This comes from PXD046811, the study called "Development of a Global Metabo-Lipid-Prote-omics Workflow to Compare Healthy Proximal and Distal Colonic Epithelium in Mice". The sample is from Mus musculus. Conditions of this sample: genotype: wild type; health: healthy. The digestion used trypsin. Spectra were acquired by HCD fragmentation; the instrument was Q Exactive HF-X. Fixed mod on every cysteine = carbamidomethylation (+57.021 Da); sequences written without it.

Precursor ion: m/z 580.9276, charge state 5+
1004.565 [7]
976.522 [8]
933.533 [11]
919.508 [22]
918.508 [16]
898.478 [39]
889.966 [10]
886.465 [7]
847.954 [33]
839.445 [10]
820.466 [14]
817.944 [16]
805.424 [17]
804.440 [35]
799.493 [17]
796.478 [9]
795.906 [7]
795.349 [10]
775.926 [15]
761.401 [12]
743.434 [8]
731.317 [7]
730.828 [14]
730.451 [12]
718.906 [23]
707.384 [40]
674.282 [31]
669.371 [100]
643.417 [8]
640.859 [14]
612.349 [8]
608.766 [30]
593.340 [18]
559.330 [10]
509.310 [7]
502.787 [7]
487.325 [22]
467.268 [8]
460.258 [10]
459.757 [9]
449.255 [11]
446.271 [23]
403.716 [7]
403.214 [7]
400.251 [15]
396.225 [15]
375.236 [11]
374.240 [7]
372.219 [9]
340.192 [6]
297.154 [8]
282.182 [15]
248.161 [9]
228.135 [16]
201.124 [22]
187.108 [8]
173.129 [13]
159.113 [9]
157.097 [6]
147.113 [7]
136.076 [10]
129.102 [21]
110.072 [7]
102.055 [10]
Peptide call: AVHHLQLAALDSHGAIVDGPVPITIEVK, 0.60
Observed mass: 2899.602 Da
Ion assignments:
* 102.055 = E immonium
* 110.072 = H immonium
* 129.102 = y1-H2O
* 147.113 = y1
* 400.251 = y7++
* 761.401 = b15++
* 799.493 = y7
* 817.944 = b16++
Probable co-eluting peptide: KHPEVDVLINFASLR, charge 3, m/z 579.99; its peaks: y3 375.236, y4 446.271, y5 593.340, y6 707.384, b7 805.424, y7 820.466, b8 918.508